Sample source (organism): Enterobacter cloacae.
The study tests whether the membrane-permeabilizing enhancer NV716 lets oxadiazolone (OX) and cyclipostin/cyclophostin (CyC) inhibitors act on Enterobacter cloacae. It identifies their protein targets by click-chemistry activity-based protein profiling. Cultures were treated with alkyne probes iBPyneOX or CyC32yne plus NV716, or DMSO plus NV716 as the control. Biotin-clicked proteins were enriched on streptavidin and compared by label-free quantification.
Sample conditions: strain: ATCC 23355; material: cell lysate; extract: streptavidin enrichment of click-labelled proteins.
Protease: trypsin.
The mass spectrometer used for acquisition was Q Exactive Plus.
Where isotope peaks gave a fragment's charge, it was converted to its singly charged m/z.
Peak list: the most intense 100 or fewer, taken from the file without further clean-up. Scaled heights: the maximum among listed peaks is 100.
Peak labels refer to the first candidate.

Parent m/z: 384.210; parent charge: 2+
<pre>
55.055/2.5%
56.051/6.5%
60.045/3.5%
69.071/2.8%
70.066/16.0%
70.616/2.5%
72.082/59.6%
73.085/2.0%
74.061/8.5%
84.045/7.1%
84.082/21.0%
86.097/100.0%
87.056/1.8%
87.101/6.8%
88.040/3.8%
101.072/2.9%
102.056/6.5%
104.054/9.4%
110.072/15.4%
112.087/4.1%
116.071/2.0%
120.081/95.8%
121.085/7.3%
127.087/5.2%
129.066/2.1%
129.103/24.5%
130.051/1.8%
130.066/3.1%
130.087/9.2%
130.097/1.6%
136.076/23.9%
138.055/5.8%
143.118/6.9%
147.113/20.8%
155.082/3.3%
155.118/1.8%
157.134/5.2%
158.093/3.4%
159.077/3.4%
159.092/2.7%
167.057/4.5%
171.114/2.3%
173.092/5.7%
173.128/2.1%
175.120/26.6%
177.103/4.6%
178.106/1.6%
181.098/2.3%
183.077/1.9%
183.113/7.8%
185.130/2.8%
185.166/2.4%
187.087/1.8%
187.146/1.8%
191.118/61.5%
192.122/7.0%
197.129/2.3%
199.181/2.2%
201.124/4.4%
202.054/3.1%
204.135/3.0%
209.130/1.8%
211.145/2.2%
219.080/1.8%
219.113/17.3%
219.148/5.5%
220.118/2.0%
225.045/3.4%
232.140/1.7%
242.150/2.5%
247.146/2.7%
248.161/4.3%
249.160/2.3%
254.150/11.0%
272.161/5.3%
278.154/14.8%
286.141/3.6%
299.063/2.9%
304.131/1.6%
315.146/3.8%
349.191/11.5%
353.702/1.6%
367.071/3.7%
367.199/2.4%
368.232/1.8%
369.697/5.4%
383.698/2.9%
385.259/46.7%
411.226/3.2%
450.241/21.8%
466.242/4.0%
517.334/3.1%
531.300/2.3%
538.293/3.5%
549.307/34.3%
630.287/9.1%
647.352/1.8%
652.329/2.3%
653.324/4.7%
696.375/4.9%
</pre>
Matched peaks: 120.081 is imm F | 191.118 is a2 | 72.082 is imm V | 549.307 is y5 | 129.103 is y1-H2O | 450.241 is y4 | 84.082 is imm K-NH3 | 147.113 is y1 | 219.113 is b2 | 278.154 is y2 | 349.191 is y3 | 254.150 is internal VTA-H2O | 104.054 is imm M | 130.087 is y1-NH3 | 74.061 is imm T | 183.113 is internal VT-H2O | 121.085 is imm F+i | 192.122 is a2+i | 173.092 is internal TA | 219.148 is internal FV-CO | 272.161 is internal VTA | 696.375 is y6 | 201.124 is internal VT | 155.082 is internal TA-H2O | 247.146 is internal FV | 531.300 is y5-H2O | 173.128 is internal VT-CO | 73.085 is imm V+i | 220.118 is b2+i | 304.131 is internal TAM
ID: AFVTAMK (near certain)
Mods: none; Chemical formula: C35H58N8O9S; Monoisotopic mass: 766.4047 Da; Share of listed intensity explained: 52%; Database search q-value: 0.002; Taxon: Enterobacter cloacae; Residues whose order the peaks leave open: none